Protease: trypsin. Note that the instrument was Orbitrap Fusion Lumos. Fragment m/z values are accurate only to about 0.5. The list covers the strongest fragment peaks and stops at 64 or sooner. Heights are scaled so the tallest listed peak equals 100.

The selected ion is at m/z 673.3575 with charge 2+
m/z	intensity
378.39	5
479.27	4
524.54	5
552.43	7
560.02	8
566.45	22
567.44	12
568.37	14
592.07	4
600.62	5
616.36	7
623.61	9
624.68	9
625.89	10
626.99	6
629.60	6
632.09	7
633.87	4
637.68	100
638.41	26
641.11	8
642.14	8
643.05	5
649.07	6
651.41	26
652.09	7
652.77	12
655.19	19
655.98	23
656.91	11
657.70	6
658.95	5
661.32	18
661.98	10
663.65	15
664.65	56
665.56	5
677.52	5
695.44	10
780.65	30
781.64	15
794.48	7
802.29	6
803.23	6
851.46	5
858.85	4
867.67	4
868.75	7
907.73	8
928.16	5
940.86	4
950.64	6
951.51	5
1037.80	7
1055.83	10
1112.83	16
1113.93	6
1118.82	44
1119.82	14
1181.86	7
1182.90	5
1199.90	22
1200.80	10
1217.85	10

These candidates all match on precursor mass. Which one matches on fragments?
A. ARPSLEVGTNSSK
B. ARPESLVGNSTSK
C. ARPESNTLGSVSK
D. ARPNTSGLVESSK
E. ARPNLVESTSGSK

Option E, ARPNLVESTSGSK.

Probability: 0.99
Annotation: 378.39 y4, 479.27 y5, 566.45 y6, 695.44 y7, 794.48 y8, 907.73 y9, 1118.82 y11, 560.02 y11 2+, 552.43 b5, 651.41 b6, 780.65 b7, 867.67 b8, 1055.83 b10, 1112.83 b11, 1199.90 b12, 677.52 y7-H2O, 950.64 b9-H2O, 1037.80 b10-H2O, 1181.86 b12-H2O, 524.54 a5, 623.61 a6, 664.65 parent-H2O 2+, 781.64 b7 13C, 1113.93 b11 13C, 1119.82 y11 13C, 1200.80 b12 13C